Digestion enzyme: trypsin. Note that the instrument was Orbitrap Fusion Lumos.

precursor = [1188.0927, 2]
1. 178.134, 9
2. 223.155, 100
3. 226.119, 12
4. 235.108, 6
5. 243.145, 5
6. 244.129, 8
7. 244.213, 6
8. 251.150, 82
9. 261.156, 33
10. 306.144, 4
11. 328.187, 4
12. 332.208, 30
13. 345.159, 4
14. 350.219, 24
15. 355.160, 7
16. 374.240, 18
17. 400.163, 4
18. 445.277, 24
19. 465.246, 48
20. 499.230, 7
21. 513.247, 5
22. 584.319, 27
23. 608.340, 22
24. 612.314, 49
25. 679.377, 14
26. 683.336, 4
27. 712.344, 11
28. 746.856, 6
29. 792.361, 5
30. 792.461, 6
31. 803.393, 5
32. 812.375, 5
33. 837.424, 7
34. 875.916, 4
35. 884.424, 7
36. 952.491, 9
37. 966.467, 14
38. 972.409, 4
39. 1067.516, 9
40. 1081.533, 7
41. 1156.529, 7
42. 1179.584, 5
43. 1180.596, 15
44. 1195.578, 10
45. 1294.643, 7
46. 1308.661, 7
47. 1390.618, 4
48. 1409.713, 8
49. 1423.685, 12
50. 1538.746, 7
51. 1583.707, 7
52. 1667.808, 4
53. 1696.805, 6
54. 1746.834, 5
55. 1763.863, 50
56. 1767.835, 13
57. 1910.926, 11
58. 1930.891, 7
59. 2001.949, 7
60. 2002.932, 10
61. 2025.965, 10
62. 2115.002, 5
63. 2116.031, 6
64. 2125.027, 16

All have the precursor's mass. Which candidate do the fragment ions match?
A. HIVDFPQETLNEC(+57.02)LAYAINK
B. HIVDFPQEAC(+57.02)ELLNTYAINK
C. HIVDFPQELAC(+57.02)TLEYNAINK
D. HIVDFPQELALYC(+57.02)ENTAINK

Answer: A (HIVDFPQETLNEC(+57.02)LAYAINK). b and y ions matched to peaks: 34 for A, 21 for B, 18 for C and 18 for D.

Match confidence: 0.99
Ions assigned: {"a2": 223.155, "b2": 251.150, "y15": 1763.863, "b5": 612.314, "b4": 465.246, "y2": 261.156, "b3-18": 332.208, "a5": 584.319, "y4": 445.277, "b3": 350.219, "y5": 608.340, "y3": 374.240, "y18": 2125.027, "b10": 1180.596, "b8": 966.467, "y6": 679.377, "b15": 1767.835, "b12": 1423.685, "internal PQ": 226.119, "b12^2": 712.344, "y16": 1910.926, "y17": 2025.965, "y10": 1195.578, "y8": 952.491, "b9": 1067.516, "y2-17": 244.129, "y12": 1409.713, "b16": 1930.891, "b15^2": 884.424, "y9": 1081.533, "b7": 837.424, "b11": 1294.643, "b13": 1583.707, "y13": 1538.746, "y11": 1308.661, "b17": 2001.949, "internal PQE": 355.160, "b14": 1696.805, "y7": 792.461, "internal AY": 235.108, "prec-17^2": 1179.584, "b13^2": 792.361, "y15-17": 1746.834, "y2-18": 243.145, "b15-17^2": 875.916, "internal AYA": 306.144, "internal IVD": 328.187, "internal PQETLN": 683.336, "internal C(+57.02)LA": 345.159}